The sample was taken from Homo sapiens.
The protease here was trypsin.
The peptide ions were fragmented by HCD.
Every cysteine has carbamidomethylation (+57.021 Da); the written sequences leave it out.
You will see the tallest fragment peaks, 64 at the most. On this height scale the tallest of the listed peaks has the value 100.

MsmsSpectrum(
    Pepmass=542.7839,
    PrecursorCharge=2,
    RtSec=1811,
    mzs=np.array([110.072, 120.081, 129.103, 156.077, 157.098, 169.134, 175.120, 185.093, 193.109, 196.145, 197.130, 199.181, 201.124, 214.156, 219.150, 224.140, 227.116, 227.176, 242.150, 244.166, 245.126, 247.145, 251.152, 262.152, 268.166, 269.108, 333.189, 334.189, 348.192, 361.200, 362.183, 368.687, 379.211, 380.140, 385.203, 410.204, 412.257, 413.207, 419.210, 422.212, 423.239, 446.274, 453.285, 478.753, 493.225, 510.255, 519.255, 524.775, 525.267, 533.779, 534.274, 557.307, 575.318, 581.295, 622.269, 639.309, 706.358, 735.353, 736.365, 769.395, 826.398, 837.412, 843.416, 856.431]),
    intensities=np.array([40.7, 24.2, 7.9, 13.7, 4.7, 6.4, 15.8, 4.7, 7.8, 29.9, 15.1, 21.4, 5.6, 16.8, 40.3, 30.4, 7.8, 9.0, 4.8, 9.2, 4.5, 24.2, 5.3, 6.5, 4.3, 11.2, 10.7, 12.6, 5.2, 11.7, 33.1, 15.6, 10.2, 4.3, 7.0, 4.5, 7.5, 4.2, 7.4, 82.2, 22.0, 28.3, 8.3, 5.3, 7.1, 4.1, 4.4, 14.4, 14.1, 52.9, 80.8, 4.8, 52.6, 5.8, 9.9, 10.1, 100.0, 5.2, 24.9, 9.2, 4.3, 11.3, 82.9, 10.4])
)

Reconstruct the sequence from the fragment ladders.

The 2+ precursor at m/z 542.7839 corresponds to a neutral mass of 1083.553 Da.

For the y series, read from the C-terminus and start from water plus a proton (19.018):
y1 175.120: +156.102 = R
y2 262.152: +87.032 = S
y3 333.189: +71.037 = A
y4 446.274: +113.085 = L/I
y5 575.318: +129.044 = E
y6 706.358: +131.040 = M
y7 843.416: +137.058 = H
What is left from the last y ion to MH+: 241.14 = a gap that fits L/I + Q (order open)

b ions read from the N-terminal end; the starting point is a proton (1.007):
b2 242.150: +241.143 = a gap that fits L/I + Q (order open)
b3 379.211: +137.061 = H
b4 510.255: +131.044 = M

The steps fix [241.143 Da]HMELASR, where a mass stands for residues that they leave open. Each L may be isoleucine.

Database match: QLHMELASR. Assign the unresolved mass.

The gap of 241.143 is QL, calculated 241.143.
Peptide mass: 1083.550 Da (calculated).

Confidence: almost certain, 99%
Fragment ions: 110.072 is Imm-H | 175.120 is y1 | 214.156 is a2 | 224.140 is b2-H2O | 242.150 is b2 | 245.126 is y2-NH3 | 251.152 is internal LH | 262.152 is y2 | 269.108 is internal HM | 333.189 is y3 | 361.200 is b3-H2O | 362.183 is b3-NH3 | 379.211 is b3 | 413.207 is y7-H2O^2 | 422.212 is y7^2 | 446.274 is y4 | 478.753 is y8^2 | 493.225 is b4-NH3 | 510.255 is b4 | 533.779 is precursor-H2O^2 | 534.274 is precursor-NH3^2 | 557.307 is y5-H2O | 575.318 is y5 | 622.269 is b5-NH3 | 706.358 is y6 | 735.353 is b6-NH3 | 826.398 is y7-NH3 | 843.416 is y7